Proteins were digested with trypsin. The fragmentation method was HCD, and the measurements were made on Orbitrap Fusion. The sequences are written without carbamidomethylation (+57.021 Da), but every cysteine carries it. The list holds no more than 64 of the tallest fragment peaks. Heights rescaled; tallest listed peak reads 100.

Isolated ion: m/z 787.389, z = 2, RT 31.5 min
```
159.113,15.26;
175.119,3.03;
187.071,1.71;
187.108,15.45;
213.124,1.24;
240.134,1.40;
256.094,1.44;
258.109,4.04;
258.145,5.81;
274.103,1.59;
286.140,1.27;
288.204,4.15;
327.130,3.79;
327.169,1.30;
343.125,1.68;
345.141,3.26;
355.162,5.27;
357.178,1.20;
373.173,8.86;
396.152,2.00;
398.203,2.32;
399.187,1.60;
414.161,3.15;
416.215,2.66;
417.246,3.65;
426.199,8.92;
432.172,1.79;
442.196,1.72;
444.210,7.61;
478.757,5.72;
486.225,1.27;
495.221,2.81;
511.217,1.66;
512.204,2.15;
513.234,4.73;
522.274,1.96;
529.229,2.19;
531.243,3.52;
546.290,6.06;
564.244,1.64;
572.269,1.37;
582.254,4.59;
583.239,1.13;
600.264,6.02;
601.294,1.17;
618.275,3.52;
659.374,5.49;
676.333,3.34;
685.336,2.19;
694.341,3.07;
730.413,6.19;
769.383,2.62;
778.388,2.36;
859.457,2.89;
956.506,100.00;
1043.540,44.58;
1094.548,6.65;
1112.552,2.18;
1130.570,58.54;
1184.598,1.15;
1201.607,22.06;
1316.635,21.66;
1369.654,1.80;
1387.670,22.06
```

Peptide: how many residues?
15 residues long.

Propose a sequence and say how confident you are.
SVADASSPEALEEIR, very high, 99%

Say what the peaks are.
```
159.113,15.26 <a2>;
175.119,3.03 <y1>;
187.071,1.71 <int. AD>;
187.108,15.45 <b2>;
213.124,1.24 <?>;
240.134,1.40 <b3-H2O>;
256.094,1.44 <int. DAS-H2O>;
258.109,4.04 <int. ADA>;
258.145,5.81 <b3>;
274.103,1.59 <int. DAS>;
286.140,1.27 <int. VAD>;
288.204,4.15 <y2>;
327.130,3.79 <?>;
327.169,1.30 <?>;
343.125,1.68 <?>;
345.141,3.26 <int. ADAS>;
355.162,5.27 <b4-H2O>;
357.178,1.20 <int. VADA>;
373.173,8.86 <b4>;
396.152,2.00 <?>;
398.203,2.32 <?>;
399.187,1.60 <?>;
414.161,3.15 <?>;
416.215,2.66 <a5>;
417.246,3.65 <y3>;
426.199,8.92 <b5-H2O>;
432.172,1.79 <?>;
442.196,1.72 <?>;
444.210,7.61 <b5>;
478.757,5.72 <y8++>;
486.225,1.27 <?>;
495.221,2.81 <?>;
511.217,1.66 <?>;
512.204,2.15 <?>;
513.234,4.73 <b6-H2O>;
522.274,1.96 <y9++>;
529.229,2.19 <?>;
531.243,3.52 <b6>;
546.290,6.06 <y4>;
564.244,1.64 <?>;
572.269,1.37 <?>;
582.254,4.59 <?>;
583.239,1.13 <?>;
600.264,6.02 <b7-H2O>;
601.294,1.17 <?>;
618.275,3.52 <b7>;
659.374,5.49 <y5>;
676.333,3.34 <?>;
685.336,2.19 <y13-H2O++>;
694.341,3.07 <y13++>;
730.413,6.19 <y6>;
769.383,2.62 <?>;
778.388,2.36 <prec-H2O++>;
859.457,2.89 <y7>;
956.506,100.00 <y8>;
1043.540,44.58 <y9>;
1094.548,6.65 <?>;
1112.552,2.18 <y10-H2O>;
1130.570,58.54 <y10>;
1184.598,1.15 <?>;
1201.607,22.06 <y11>;
1316.635,21.66 <y12>;
1369.654,1.80 <y13-H2O>;
1387.670,22.06 <y13>
```

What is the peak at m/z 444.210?
Peak m/z 444.210 -> b5: the first 5 residues (SVADA), charge 1+.